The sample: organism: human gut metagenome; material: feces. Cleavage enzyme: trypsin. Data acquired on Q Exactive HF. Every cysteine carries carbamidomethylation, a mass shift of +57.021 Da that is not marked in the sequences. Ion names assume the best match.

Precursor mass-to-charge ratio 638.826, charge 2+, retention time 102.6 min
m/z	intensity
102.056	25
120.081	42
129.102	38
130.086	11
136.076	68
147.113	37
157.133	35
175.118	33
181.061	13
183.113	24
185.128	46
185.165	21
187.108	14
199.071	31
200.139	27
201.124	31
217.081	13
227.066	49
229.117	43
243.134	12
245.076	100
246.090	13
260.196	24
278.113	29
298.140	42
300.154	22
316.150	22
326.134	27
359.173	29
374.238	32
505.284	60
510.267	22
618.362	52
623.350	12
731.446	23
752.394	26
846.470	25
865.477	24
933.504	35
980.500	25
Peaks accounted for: 245.08 is b2 | 505.28 is y4 | 618.36 is y5 | 227.07 is b2-18 | 229.12 is internal DI | 129.10 is y1-18 | 147.11 is y1 | 933.50 is y8 | 374.24 is y3 | 201.12 is internal DI-28 | 359.17 is internal IMN | 326.13 is b3-18 | 846.47 is y7 | 102.06 is a1 | 260.20 is y2 | 731.45 is y6 | 316.15 is a3 | 187.11 is internal VS | 246.09 is internal MN | 217.08 is a2 | 130.09 is y1-17
Call: EDVSDIIMNLK, probability 0.99
Elemental formula: C54H93N13O20S
Theoretical neutral mass: 1275.6381 Da
Bond coverage: 9 of 10
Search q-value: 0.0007
Residues the ladder does not order: E1-D2
Probably mixed in: LALDIEIATYR/2 at m/z 639.36, with 175.12 is y1 | 185.13 is b2 | 510.27 is y4 | 623.35 is y5 | 752.39 is y6 | 865.48 is y7 | 980.50 is y8